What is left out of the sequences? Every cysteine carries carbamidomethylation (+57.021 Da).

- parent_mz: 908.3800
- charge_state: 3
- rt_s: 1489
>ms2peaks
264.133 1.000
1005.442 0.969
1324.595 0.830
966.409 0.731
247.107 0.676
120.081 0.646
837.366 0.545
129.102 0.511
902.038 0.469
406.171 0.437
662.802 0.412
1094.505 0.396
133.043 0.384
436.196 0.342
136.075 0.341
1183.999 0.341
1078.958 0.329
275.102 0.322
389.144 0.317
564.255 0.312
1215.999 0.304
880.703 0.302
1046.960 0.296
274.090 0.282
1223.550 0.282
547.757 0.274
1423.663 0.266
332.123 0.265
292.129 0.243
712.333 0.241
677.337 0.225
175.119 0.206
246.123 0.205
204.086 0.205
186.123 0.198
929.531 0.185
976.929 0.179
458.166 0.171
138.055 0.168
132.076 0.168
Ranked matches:
1. QYGGCMGNGNNFVTEKECLQTCR 90%
Mods: only the fixed ones
Chemical formula: C109H171N35O39S4
Monoisotopic mass: 2722.1356 Da
Share of listed intensity explained: 68%
Cleavages seen: 12 of 22
Protein: Protein AMBP (AMBP, P02760)
Observed mass: 2722.118 Da
Residues the ladder does not order: Q1-Y2, C5-F12, T21-C22
Explained peaks: 120.081 is immonium F; 133.043 is immonium C(cam); 136.075 is immonium Y; 175.119 is y(1); 264.133 is a(2); 275.102 is b(2)-NH3; 292.129 is b(2); 332.123 is b(3)-NH3; 389.144 is b(4)-NH3; 406.171 is b(4); 436.196 is y(3); 547.757 is y(8)(2+); 564.255 is y(4); 662.802 is y(10)(2+); 677.337 is y(5); 712.333 is y(11)(2+); 837.366 is y(6); 966.409 is y(7); 976.929 is y(16)-NH3(2+); 1005.442 is y(17)-NH3(2+); 1094.505 is y(8); 1223.550 is y(9); 1324.595 is y(10); 1423.663 is y(11)

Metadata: The sample under study is from Homo sapiens. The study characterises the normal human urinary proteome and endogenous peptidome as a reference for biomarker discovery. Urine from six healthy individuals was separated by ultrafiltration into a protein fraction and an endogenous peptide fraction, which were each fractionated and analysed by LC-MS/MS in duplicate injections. Sample conditions: material: urine; clinical group: healthy; extract: protein fraction (ultrafiltration retentate, digested); fraction: fraction 6; method: LC-MS/MS, Q Exactive. These are HCD spectra.